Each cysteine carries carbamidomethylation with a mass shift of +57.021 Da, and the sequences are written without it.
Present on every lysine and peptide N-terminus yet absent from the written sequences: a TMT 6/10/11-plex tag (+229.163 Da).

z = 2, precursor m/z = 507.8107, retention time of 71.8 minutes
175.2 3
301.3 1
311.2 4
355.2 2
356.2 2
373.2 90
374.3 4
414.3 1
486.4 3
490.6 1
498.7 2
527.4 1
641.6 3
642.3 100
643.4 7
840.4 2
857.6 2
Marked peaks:
642.3,b4
373.2,y3
643.4,b4 isotope
374.3,y3 isotope
175.2,y1
840.4,b6
355.2,y3-H2O
414.3,b2
527.4,b3
ID: ALLDPTR (very high, 99%)
PTMs: only the fixed ones
Calculated mass: 1013.6072 Da
Precursor mass error: -0.4 ppm
Matched intensity: 92%
Backbone bonds with an ion: 4 of 6
Neutral mass: 1013.607 Da

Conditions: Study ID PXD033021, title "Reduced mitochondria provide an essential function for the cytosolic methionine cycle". Species of origin: Paratrimastix pyriformis. The sample: material: cells; tmt channels: differential centrifugation subcellular fractions (LOPIT). The proteins were cleaved with trypsin. Mass spectrometer: Orbitrap Fusion. Fragmentation method: CID. Fragment masses are of low resolution, good to about 0.5 m/z.